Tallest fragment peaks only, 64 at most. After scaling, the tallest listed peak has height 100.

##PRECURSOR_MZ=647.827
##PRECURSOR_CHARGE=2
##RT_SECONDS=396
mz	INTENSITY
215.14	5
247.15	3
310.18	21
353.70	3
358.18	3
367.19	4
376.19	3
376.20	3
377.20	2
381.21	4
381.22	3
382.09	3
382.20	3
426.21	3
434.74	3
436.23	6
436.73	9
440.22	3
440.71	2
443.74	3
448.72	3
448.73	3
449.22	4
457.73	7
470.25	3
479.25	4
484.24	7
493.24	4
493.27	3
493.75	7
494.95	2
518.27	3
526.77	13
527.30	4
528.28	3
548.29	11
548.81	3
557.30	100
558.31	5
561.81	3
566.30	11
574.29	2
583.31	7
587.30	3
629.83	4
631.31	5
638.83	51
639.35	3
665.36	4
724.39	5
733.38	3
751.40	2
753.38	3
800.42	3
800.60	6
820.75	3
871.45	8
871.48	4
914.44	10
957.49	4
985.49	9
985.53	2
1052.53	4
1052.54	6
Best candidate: EIAGRHSYAKY (prob. 99%)
Mods: none
Theoretical neutral mass: 1293.6466 Da
Protein's organism: Mus musculus
Measured neutral mass: 1293.639 Da
Residues whose order the peaks leave open: A3-R5
Ions assigned: 215.14: a2 | 310.18: y2 | 367.19: b7-H2O(2+) | 376.19: b7(2+) | 381.22: y3 | 448.73: b8-H2O(2+) | 449.22: b8-NH3(2+) | 457.73: b8(2+) | 484.24: b9-H2O(2+) | 493.24: b9(2+) | 526.77: y9(2+) | 527.30: b5 | 548.29: b10-H2O(2+) | 557.30: b10(2+) | 574.29: y10-H2O(2+) | 583.31: y10(2+) | 631.31: y5 | 638.83: precursor-H2O(2+) | 733.38: b7-H2O | 751.40: b7 | 914.44: b8 | 957.49: a9 | 985.49: b9 | 1052.53: y9

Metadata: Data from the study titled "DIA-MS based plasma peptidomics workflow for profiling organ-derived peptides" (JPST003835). This one is from Mus musculus. Conditions of this sample: material: muscle; extract: endogenous peptide extract. Digestion protocol: none (no protease). The mass spectrometer used for acquisition was timsTOF HT.